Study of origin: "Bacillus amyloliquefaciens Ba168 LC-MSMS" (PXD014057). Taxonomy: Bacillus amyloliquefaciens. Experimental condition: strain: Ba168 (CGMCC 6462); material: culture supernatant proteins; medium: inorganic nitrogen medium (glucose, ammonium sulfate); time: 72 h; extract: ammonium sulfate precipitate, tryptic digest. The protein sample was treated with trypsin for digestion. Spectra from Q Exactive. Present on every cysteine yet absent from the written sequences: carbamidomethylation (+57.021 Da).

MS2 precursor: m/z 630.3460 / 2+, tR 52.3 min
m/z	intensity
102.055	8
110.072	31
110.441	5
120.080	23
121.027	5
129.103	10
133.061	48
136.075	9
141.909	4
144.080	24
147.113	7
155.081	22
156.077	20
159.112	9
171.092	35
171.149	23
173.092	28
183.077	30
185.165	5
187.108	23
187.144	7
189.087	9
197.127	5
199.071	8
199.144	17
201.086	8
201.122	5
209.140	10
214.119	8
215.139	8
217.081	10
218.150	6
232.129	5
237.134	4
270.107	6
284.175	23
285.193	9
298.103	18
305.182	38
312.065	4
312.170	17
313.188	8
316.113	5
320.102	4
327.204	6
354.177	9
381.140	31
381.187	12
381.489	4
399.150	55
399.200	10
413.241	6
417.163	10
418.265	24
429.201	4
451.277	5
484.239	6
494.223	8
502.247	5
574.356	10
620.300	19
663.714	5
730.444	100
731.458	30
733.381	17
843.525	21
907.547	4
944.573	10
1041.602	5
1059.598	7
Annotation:
  147.113 y1 +K
  218.150 y2 +A
  305.182 y3 +S
  418.265 y4 +L
  574.356 y6 +GV
  730.444 y8 +VG
  843.525 y9 +I
  944.573 y10 +T
  1059.598 y11 +D
  201.086 b2 +EA
  316.113 b3 +D
  417.163 b4 +T
  129.103 y1-H2O
  201.122 y2-NH3
  1041.602 y11-H2O
  183.077 b2-H2O
  298.103 b3-H2O
  399.150 b4-H2O
  102.055 a1
  173.092 a2
  214.119 int. VGG
  313.188 int. VGGV
  327.204 int. IVGG
Best match: EADTIVGGVLSAK
ID confidence: 99%
Molecular formula: C54H94N14O20; Calculated monoisotopic mass: 1258.6769 Da; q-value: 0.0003; Source protein: N-acetylmuramoyl-L-alanine amidase (BKP66_08025, A0AAP7TBL9); Position in protein: 255-267; Order taken from the database: E1-A2, V6-G7, G8-V9